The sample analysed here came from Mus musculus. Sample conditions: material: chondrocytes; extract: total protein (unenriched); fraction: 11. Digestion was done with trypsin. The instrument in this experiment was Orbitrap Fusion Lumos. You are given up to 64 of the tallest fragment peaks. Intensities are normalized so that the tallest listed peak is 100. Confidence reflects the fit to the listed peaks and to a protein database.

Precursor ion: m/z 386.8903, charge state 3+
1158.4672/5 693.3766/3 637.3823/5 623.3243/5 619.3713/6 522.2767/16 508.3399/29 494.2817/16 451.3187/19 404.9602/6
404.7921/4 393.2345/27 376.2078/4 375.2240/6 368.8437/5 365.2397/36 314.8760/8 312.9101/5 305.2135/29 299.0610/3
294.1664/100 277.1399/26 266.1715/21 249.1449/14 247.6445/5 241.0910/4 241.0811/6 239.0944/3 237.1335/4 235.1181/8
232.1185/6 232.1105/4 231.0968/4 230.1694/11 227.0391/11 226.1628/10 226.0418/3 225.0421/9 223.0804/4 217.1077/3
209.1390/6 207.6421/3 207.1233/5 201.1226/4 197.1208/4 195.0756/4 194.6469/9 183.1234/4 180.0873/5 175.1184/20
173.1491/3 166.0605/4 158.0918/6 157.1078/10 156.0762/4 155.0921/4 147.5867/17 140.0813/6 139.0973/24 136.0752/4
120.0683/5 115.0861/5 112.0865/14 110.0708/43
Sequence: RHVEEGK[TMTpro] 0.95
Intensity explained: 62%
Cleavages seen: 5 of 6
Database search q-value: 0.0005
Species: Mus musculus
Interpreted peaks:
294.1664  b_2
110.0708  immonium H
365.2397  a_3
508.3399  y_2
305.2135  whole tag
393.2345  b_3
277.1399  b_2-NH3
266.1715  a_2
451.3187  y_1
147.5867  b_2++
522.2767  b_4
494.2817  a_4
112.0865  immonium R-NH3
226.1628  y_1++
619.3713  y_3-H2O
375.2240  b_3-H2O
209.1390  int(HV-CO)
637.3823  y_3
237.1335  int(HV)
376.2078  b_3-NH3
197.1208  b_3++